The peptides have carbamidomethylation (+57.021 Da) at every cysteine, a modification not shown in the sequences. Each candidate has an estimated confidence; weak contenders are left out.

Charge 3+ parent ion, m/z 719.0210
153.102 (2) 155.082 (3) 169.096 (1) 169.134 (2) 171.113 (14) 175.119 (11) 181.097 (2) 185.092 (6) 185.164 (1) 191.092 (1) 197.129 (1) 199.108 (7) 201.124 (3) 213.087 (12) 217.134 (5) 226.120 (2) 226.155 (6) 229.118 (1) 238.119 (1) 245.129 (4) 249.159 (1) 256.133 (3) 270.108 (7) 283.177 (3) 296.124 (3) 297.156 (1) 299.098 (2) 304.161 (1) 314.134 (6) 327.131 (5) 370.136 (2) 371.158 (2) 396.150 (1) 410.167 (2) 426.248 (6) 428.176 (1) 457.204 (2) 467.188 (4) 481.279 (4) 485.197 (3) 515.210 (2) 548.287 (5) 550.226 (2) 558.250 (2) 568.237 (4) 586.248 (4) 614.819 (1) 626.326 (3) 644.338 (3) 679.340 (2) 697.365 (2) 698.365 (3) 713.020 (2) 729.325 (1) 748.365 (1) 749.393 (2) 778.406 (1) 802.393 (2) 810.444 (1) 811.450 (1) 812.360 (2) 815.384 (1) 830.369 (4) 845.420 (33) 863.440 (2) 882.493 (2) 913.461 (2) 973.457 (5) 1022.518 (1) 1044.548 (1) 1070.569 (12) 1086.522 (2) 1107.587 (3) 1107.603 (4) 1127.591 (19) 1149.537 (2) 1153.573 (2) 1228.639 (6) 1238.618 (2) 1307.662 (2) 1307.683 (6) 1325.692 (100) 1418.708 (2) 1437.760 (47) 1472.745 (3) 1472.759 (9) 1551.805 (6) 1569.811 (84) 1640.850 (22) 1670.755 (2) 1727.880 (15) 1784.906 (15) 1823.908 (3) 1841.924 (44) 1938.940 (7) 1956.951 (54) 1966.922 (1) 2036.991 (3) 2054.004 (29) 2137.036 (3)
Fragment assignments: 175.119 y1 +R | 304.161 y2 +E | 548.287 y4 +MI | 748.365 y6 +AE | 845.420 y7 +P | 1070.569 y9 +PK | 1127.591 y10 +G | 1228.639 y11 +T | 614.819 y11²⁺ | 1325.692 y12 +P | 1472.759 y13 +F | 1569.811 y14 +P | 1640.850 y15 +A | 1727.880 y16 +S | 1784.906 y17 +G | 1841.924 y18 +G | 1956.951 y19 +D | 2054.004 y20 +P | 199.108 b2 +TP | 314.134 b3 +D | 371.158 b4 +G | 428.176 b5 +G | 515.210 b6 +S | 586.248 b7 +A | 830.369 b9 +PF | 1307.683 y12-H2O | 1551.805 y14-H2O | 1823.908 y18-H2O | 1938.940 y19-H2O | 2036.991 y20-NH3 | 181.097 b2-H2O | 296.124 b3-H2O | 410.167 b5-H2O | 568.237 b7-H2O | 812.360 b9-H2O | 171.113 a2 | 558.250 a7 | 713.020 prec-H2O³⁺ | 155.082 int GP | 169.096 int AP | 185.092 int PD-CO | 213.087 int PD | 217.134 int PF-CO | 226.155 int PK | 245.129 int PF | 270.108 int PDG | 283.177 int GPK | 327.131 int PDGG | 481.279 int PTGPK | 485.197 int PDGGSA
Top hit: TPDGGSAPFPTGPKPAEMIER (99%)
Chemical formula: C94H147N25O31S
Mass error: -0.2 ppm
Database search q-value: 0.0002
Stretches of unproven order: P13-K14, A16-E17, M18-I19

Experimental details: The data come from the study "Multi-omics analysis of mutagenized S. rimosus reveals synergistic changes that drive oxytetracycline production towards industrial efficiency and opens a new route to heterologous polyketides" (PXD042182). Species sampled: Streptomyces rimosus subsp. rimosus. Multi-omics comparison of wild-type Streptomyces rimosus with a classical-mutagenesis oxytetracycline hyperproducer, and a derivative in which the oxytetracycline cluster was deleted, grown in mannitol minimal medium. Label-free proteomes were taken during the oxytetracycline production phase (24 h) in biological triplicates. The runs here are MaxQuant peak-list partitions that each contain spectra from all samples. Conditions of this sample: material: cells. Enzyme used for proteolysis: trypsin. Instrument: Q Exactive HF. Fragment peaks have been charge-reduced to 1+ wherever their charge could be determined.